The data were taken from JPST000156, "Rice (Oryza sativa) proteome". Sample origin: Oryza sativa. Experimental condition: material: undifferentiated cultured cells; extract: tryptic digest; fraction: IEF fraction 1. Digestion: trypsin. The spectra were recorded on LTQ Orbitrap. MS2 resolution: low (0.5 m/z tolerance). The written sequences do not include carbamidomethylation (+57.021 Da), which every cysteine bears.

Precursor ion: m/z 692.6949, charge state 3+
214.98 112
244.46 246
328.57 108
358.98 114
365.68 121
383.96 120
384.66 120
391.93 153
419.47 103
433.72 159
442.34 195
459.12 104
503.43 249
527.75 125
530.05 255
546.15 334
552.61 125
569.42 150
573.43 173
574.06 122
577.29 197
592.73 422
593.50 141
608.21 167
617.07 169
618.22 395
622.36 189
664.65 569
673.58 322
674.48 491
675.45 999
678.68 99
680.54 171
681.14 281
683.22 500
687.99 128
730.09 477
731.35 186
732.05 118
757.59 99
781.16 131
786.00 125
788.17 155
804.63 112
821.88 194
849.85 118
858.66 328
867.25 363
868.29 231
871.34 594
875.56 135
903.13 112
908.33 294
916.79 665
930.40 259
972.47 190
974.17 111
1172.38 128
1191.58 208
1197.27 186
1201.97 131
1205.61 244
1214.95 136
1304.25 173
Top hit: IFVEELGAAESSLLNCVPK
ID confidence: 0.99
Modified residues: only the fixed ones
Theoretical neutral mass: 2075.0609 Da
Precursor mass error: +1.0 ppm
Matched intensity: 29%
Backbone bonds with an ion: 8 of 18
Measured neutral mass: 2075.063 Da
Residues the ladder does not order: I1-E5, A8-E10, S11-L13, L14-N15, P18-K19
Peak assignments: 365.68 y6^2 | 503.43 y4 | 530.05 b10^2 | 574.06 y10^2 or b11^2 | 608.21 b12-H2O^2 | 617.07 y5 or b12^2 | 618.22 b5 | 673.58 y13^2 or b13^2 | 730.09 y14^2 or y6 | 731.35 b6 | 788.17 b7 | 858.66 y16^2 or b16-H2O^2 | 867.25 b16^2 | 916.79 b17^2 | 930.40 y8 or b9